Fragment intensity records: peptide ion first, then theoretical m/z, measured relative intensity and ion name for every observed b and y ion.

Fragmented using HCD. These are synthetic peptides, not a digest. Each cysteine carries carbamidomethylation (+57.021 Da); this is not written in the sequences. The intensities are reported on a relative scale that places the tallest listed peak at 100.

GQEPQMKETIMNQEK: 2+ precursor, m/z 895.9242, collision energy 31
147.11 5 y(1), 186.09 22 b(2), 276.16 5 y(2),
315.13 9 b(3), 404.21 4 y(3), 518.26 11 y(4),
540.24 3 b(5), 649.30 11 y(5), 671.28 7 b(6),
738.86 100 y(12) 2+, 762.38 5 y(6), 803.38 14 y(13) 2+,
863.43 12 y(7), 928.42 4 b(8), 992.47 13 y(8),
1029.47 3 b(9), 1120.57 16 y(9), 1142.55 7 b(10),
1251.61 11 y(10), 1273.59 1 b(11), 1476.72 18 y(12)

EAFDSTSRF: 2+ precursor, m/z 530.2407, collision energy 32
166.09 4 y(1), 201.09 18 b(2), 322.19 4 y(2),
409.22 21 y(3), 430.20 2 y(7) 2+, 510.27 32 y(4),
597.30 91 y(5), 712.33 100 y(6), 859.39 50 y(7),
930.43 7 y(8)

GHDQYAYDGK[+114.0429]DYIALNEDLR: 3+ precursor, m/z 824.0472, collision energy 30
175.12 5 y(1), 195.09 24 b(2), 288.20 34 y(2),
310.11 11 b(3), 403.23 5 y(3), 438.17 14 b(4),
532.27 5 y(4), 601.24 19 b(5), 625.27 2 b(10) 2+,
646.32 29 y(5), 672.27 27 b(6), 682.78 6 b(11) 2+,
759.40 37 y(6), 764.31 8 b(12) 2+, 820.85 2 b(13) 2+,
830.44 100 y(7), 835.34 14 b(7), 856.37 5 b(14) 2+,
935.45 2 y(15) 2+, 943.52 39 y(8), 950.36 16 b(8),
1007.39 8 b(9), 1106.58 22 y(9), 1221.61 25 y(10),
1364.55 3 b(11), 1520.77 2 y(12), 1635.80 2 y(13)

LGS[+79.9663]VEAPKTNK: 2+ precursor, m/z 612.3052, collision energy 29
147.11 31 y(1), 171.11 11 b(2), 261.16 15 y(2),
294.18 5 y(5) 2+, 338.11 14 b(3), 362.20 21 y(3),
443.75 8 y(8) 2+, 527.25 13 y(9) 2+, 587.35 100 y(5),
658.39 81 y(6), 787.43 91 y(7), 886.50 21 y(8)

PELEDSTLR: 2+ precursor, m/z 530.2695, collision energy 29
175.12 5 y(1), 227.10 67 b(2), 288.20 1 y(2),
340.19 13 b(3), 389.25 3 y(3), 469.23 5 b(4),
476.28 19 y(4), 584.26 5 b(5), 591.31 23 y(5),
720.35 40 y(6), 833.44 100 y(7), 962.48 46 y(8)

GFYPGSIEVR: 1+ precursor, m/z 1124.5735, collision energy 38
175.12 100 y(1), 205.10 18 b(2), 274.19 100 y(2),
368.16 13 b(3), 403.23 10 y(3), 465.21 2 b(4),
516.31 9 y(4), 522.23 2 b(5), 603.35 6 y(5),
609.27 7 b(6), 660.37 4 y(6), 757.42 21 y(7),
920.48 5 y(8)

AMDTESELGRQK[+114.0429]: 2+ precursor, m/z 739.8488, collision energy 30
203.08 17 b(2), 261.16 16 y(1), 318.11 19 b(3),
389.21 5 y(2), 419.16 15 b(4), 466.25 2 y(7) 2+,
530.77 1 y(8) 2+, 545.32 13 y(3), 548.20 8 b(5),
581.30 5 y(9) 2+, 602.34 78 y(4), 635.23 4 b(6),
638.81 10 y(10) 2+, 704.33 5 y(11) 2+, 715.42 53 y(5),
764.28 4 b(7), 844.46 33 y(6), 877.36 2 b(8),
931.50 100 y(7), 1060.54 38 y(8), 1090.48 12 b(10),
1161.59 21 y(9), 1218.54 9 b(11), 1276.61 27 y(10)

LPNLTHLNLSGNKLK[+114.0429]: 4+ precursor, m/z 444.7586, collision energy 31
211.14 32 b(2), 261.16 46 y(1), 308.69 13 y(4) 2+,
325.19 42 b(3), 338.69 42 b(6) 2+, 374.24 23 y(2),
380.72 10 y(6) 2+, 452.26 100 b(8) 2+, 502.33 9 y(3),
539.32 11 b(5), 554.98 32 y(14) 3+, 616.38 81 y(4),
619.35 10 y(10) 2+, 637.85 8 b(12) 2+, 669.88 22 y(11) 2+,
673.40 53 y(5), 676.38 36 b(6), 701.89 27 b(13) 2+,
726.42 70 y(12) 2+, 760.43 62 y(6), 783.44 24 y(13) 2+,
873.52 31 y(7), 903.50 17 b(8), 987.56 20 y(8)

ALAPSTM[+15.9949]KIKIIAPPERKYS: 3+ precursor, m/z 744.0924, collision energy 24
185.13 50 b(2), 256.17 29 b(3), 438.73 43 y(7) 2+,
474.25 7 y(8) 2+, 585.85 43 b(11) 2+, 642.39 14 b(12) 2+,
677.91 36 b(13) 2+, 779.40 7 y(6), 876.46 93 y(7),
939.53 7 y(16) 2+, 947.49 29 y(8), 988.06 100 y(17) 2+,
1023.57 36 y(18) 2+, 1060.58 14 y(9)

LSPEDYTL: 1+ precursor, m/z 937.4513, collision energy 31
201.12 9 b(2), 233.15 24 y(2), 396.21 4 y(3),
542.25 12 b(5), 705.31 14 b(6), 737.34 100 y(6),
806.36 12 b(7), 824.37 5 y(7)

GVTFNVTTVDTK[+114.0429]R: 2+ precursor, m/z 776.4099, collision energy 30
157.10 7 b(2), 175.12 5 y(1), 258.14 16 b(3),
405.21 2 b(4), 517.29 1 y(8) 2+, 518.30 15 y(3),
574.31 2 y(9) 2+, 618.32 7 b(6), 633.33 20 y(4),
647.84 2 y(10) 2+, 689.35 1 b(12) 2+, 698.36 3 y(11) 2+,
719.37 2 b(7), 732.40 17 y(5), 833.45 33 y(6),
934.50 100 y(7), 1033.56 28 y(8), 1147.61 29 y(9),
1294.68 7 y(10), 1395.72 2 y(11)